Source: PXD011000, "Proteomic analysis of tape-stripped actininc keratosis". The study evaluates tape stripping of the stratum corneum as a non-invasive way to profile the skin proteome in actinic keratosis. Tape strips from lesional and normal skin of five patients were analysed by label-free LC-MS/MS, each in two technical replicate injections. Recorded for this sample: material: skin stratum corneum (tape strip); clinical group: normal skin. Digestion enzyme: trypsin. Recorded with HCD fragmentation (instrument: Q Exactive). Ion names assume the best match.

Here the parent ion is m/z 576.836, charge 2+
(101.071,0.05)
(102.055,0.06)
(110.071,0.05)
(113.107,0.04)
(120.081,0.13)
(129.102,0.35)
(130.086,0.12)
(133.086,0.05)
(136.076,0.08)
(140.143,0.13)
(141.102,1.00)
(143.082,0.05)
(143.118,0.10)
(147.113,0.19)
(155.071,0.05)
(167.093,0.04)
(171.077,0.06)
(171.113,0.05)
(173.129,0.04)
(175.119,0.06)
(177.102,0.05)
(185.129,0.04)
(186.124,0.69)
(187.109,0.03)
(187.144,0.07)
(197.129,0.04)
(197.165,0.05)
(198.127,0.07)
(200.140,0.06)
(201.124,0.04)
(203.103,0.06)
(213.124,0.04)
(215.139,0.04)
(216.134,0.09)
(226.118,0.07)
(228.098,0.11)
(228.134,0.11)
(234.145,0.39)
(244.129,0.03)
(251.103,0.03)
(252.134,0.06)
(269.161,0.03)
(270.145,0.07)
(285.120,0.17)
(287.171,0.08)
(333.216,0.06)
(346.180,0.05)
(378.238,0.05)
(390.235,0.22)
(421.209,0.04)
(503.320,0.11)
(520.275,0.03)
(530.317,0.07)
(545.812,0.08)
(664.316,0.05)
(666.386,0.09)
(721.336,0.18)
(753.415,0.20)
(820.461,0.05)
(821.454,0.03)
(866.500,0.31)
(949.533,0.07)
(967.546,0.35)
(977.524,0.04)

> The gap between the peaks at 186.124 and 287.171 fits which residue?
The interval measures 101.047 and matches threonine (T), residue mass 101.048.

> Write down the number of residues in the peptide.
Its length is 10 residues.

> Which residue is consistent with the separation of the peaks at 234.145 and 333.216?
Between the peaks lies a gap of 99.071, matching valine (V), for which the residue mass is 99.068.

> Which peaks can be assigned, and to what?
147.11: y1 +K, 234.15: y2 +S, 333.22: y3 +V, 390.24: y4 +G, 503.32: y5 +I, 666.39: y6 +Y, 753.42: y7 +S, 866.50: y8 +L, 967.55: y9 +T, 186.12: b1 +[Carbamidomethyl]-K, 287.17: b2 +T, 820.46: b7, 129.10: y1-H2O, 130.09: y1-NH3, 216.13: y2-H2O, 949.53: y9-H2O, 269.16: b2-H2O, 270.15: b2-NH3, 143.12: internal IG-CO, 171.11: internal IG, 173.13: internal LS-CO, 187.11: internal VS, 187.14: internal TL-CO, 197.13: internal TL-H2O, 201.12: internal LS, 215.14: internal TL, 226.12: internal GVS-H2O, 244.13: internal GVS, 251.10: internal SY, 421.21: internal SYIG, 136.08: Imm-Y

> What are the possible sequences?
[Carbamidomethyl]-KTLSYIGVSK
Certainty: 85%
Next best: none of these 15%

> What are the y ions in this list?
y1, y2, y3, y4, y5, y6, y7, y8 and y9.